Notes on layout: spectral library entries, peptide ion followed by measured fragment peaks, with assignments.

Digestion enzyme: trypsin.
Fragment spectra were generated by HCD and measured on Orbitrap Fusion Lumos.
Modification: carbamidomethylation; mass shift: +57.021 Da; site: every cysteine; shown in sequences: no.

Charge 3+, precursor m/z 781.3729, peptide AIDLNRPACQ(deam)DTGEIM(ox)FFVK
    157.132;100% [a2]
    159.091;11%
    175.118;16%
    181.599;15%
    183.148;20%
    185.127;29% [b2]
    199.179;43%
    201.122;12%
    211.143;15%
    215.138;16%
    227.174;16%
    232.139;28%
    243.133;26%
    246.180;14% [y2]
    249.158;14%
    300.154;52% [b3]
    326.144;15%
    333.157;17%
    391.708;11%
    392.203;11% [y6-NH3^2]
    393.248;26% [y3]
    443.234;21%
    444.218;47%
    499.258;15% [internal-DLNR]
    540.316;18% [y4]
    554.256;12%
    573.262;13%
    623.351;17% [y5-CH4SO]
    679.784;18%
    683.378;13% [b6]
    686.347;12%
    687.350;31% [y5]
    736.319;12%
    736.436;13% [y6-CH4SO]
    783.397;58%
    800.436;24% [y6]
    808.395;11%
    809.837;13%
    843.339;15%
    909.443;31%
    922.501;16% [y8-CH4SO]
    933.438;14% [y16-CH4SO^2]
    956.419;16%
    965.435;19% [y16^2]
    986.496;39% [y8]
    989.982;21% [y17-CH4SO^2]
    998.480;14%
    999.470;30%
    1012.964;12%
    1021.981;25% [y17^2]
    1023.545;14% [y9-CH4SO]
    1038.491;12%
    1038.993;19%
    1047.496;88% [y18-CH4SO^2]
    1071.451;45%
    1079.495;59% [y18^2]
    1087.537;19% [y9]
    1172.500;11%
    1182.034;11%
    1202.562;11% [y10]
    1212.586;15%
    1255.573;23% [b11]
    1358.557;17%
    1471.638;17%
Confidence: 0.90